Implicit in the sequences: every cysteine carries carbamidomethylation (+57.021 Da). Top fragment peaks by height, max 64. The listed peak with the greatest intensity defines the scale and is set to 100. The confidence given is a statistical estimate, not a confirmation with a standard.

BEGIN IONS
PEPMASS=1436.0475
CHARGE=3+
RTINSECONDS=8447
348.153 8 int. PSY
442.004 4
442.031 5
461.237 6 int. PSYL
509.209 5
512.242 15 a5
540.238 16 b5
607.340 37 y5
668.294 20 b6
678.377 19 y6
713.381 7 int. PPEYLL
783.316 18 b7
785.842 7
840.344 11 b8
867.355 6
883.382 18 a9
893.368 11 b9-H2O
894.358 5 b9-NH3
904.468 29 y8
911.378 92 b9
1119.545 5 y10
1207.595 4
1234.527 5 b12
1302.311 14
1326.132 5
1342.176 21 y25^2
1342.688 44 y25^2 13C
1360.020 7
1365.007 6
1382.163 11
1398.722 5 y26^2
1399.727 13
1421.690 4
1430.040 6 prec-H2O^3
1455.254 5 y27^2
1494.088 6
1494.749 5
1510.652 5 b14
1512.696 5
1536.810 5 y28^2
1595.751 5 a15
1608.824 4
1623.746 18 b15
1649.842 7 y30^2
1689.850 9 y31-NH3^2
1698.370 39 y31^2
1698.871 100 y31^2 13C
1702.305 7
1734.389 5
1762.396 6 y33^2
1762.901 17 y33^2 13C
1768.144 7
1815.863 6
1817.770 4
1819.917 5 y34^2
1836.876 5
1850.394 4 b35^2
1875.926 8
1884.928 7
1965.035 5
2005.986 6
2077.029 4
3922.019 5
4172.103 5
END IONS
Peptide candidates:
1. TETAHQDGAPPEYLLPGSSERPLMALLPQSSQPEAPSYLK [highly likely]
PTMs: none | Formula: C190H297N49O63S | Calculated monoisotopic mass: 4305.1264 Da | Matched intensity: 77% | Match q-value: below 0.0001 | Taxon: Sparus aurata | Measured neutral mass: 4305.121 Da

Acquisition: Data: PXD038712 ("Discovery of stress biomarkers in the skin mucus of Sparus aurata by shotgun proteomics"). The biological source of the sample is Sparus aurata. Conditions of this sample: material: skin mucus; treatment: hypoxia. Proteins were proteolysed with trypsin. What were the spectra measured on? Q Exactive.